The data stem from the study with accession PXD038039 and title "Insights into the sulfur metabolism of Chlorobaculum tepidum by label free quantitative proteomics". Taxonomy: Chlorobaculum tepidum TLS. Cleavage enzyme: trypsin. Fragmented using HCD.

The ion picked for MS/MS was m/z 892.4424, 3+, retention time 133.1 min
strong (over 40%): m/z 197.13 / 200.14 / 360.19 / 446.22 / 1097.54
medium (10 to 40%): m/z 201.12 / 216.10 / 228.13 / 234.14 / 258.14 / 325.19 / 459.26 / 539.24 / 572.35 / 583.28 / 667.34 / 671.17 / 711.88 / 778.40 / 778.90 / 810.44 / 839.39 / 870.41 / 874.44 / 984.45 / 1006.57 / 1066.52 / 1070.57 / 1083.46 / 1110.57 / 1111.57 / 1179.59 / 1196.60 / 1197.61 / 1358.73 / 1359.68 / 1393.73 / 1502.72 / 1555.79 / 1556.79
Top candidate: SIVGNNAIVSAM(ox)GHELNIGDYSEIR
Certainty: 90%
Modifications: oxidation on M12; Chemical formula: C113H183N33O40S; Protein match: Glucose-1-phosphate thymidylyltransferase, putative (CT0727, Q8KEG2); Protein's organism: Chlorobaculum tepidum; Precursor neutral mass: 2674.305 Da
Labelled peaks: 201.12 [b2]; 1066.52 [y9]; 1179.59 [y10]; 839.39 [y7]; 667.34 [y5]; 1502.72 [y13]